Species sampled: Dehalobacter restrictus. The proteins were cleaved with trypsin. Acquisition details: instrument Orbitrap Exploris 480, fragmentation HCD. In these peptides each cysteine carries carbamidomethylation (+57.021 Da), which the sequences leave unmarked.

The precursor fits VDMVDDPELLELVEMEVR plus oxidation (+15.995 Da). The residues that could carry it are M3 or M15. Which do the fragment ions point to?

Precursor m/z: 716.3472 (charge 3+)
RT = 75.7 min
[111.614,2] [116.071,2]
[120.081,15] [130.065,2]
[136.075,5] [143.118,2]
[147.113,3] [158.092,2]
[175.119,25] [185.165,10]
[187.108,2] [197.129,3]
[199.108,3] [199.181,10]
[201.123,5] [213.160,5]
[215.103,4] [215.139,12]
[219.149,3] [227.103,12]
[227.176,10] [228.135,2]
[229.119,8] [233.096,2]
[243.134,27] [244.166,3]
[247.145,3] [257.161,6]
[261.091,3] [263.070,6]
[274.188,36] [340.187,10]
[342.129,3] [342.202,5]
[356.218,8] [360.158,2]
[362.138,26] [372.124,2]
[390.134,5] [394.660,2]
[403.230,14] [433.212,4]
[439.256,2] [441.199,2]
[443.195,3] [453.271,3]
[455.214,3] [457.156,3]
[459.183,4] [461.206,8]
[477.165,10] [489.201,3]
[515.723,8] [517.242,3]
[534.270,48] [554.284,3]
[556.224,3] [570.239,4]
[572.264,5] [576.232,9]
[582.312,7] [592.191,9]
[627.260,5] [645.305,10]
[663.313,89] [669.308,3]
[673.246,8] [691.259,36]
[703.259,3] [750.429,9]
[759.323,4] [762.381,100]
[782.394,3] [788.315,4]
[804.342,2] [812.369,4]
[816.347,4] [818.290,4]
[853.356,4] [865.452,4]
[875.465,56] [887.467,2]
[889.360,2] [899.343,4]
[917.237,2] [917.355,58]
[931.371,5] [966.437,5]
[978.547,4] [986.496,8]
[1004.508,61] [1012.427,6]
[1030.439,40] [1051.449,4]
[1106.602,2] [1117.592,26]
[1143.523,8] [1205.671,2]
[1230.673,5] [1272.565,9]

For y5 at 663.313, y6 at 762.381 and y8 at 1004.508, M3 gives a match and placement on M15 gives none. The modification is on M3: VDM[Oxidation]VDDPELLELVEMEVR.

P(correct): 99%
Labelled peaks:
m/z 158.092: y1-NH3
m/z 175.119: y1
m/z 185.165: int. LV-CO
m/z 187.108: a2
m/z 199.108: int. PE-CO
m/z 201.123: int. VE-CO
m/z 213.160: int. LV
m/z 215.103: b2
m/z 215.139: int. EL-CO
m/z 227.103: int. PE
m/z 229.119: int. VE
m/z 233.096: int. EM-CO
m/z 243.134: int. EL
m/z 257.161: y2-NH3
m/z 261.091: int. EM
m/z 263.070: int. DM[Oxidation]
m/z 274.188: y2
m/z 340.187: int. PEL
m/z 342.129: int. DPE
m/z 342.202: int. ELV
m/z 356.218: int. ELL
m/z 360.158: int. VEM
m/z 362.138: b3
m/z 372.124: int. EME-H2O
m/z 390.134: int. EME
m/z 403.230: y3
m/z 433.212: a4
m/z 443.195: b4-H2O
m/z 453.271: int. PELL
m/z 455.214: int. DPEL
m/z 457.156: int. DDPE
m/z 461.206: b4
m/z 477.165: int. DM[Oxidation]VD
m/z 489.201: int. VEME
m/z 517.242: y4-NH3
m/z 534.270: y4
m/z 576.232: b5
m/z 582.312: int. PELLE
m/z 627.260: b6-CH4SO
m/z 645.305: y5-H2O
m/z 663.313: y5
m/z 673.246: b6-H2O
m/z 691.259: b6
m/z 762.381: y6
m/z 788.315: b7
m/z 853.356: b8-CH4SO
m/z 875.465: y7
m/z 889.360: a8
m/z 899.343: b8-H2O
m/z 917.355: b8
m/z 966.437: b9-CH4SO
m/z 986.496: y8-H2O
m/z 1004.508: y8
m/z 1012.427: b9-H2O
m/z 1030.439: b9
m/z 1117.592: y9
m/z 1143.523: b10
m/z 1230.673: y10
m/z 1272.565: b11
Likely co-fragmented peptide: LIVQLDPAFIFR, charge 2, m/z 716.42; its peaks: b2 227.176, y6 750.429, y7 865.452, y8 978.547, y9 1106.602, y10 1205.671